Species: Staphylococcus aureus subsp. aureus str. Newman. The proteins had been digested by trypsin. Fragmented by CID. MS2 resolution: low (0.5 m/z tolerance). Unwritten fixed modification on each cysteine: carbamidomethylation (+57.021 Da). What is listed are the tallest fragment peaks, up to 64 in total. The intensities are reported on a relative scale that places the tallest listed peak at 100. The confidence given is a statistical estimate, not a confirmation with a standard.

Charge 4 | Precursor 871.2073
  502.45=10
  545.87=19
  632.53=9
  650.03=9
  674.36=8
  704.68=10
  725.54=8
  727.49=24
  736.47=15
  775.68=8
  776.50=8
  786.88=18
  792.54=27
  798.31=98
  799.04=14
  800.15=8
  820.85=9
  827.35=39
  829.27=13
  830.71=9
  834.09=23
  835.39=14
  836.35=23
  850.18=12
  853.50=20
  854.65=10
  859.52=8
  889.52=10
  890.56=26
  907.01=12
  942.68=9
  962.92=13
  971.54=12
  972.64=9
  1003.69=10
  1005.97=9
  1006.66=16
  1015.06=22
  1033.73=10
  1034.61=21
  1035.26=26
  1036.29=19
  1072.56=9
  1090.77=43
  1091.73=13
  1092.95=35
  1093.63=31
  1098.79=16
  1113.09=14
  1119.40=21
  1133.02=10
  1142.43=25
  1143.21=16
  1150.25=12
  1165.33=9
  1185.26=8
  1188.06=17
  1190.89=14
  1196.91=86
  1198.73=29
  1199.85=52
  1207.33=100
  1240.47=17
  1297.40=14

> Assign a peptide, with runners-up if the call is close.
RGDVYLADLSPVQGSEQGGVRPVVIIQNDTGNK [99%]

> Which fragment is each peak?
704.68 is b6; 775.68 is b7; 798.31 is y23(3+); 827.35 is y24(3+); 834.09 is y16(2+); 889.52 is y8; 890.56 is b8; 962.92 is y18(2+); 1003.69 is b9; 1034.61 is y20(2+); 1090.77 is b10; 1091.73 is b10 iso1; 1092.95 is b21(2+); 1098.79 is y21(2+); 1196.91 is y23(2+); 1240.47 is y24(2+)

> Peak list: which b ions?
b6, b7, b8, b9, b10 and b21.

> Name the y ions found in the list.
y8, y16, y18, y20, y21, y23 and y24.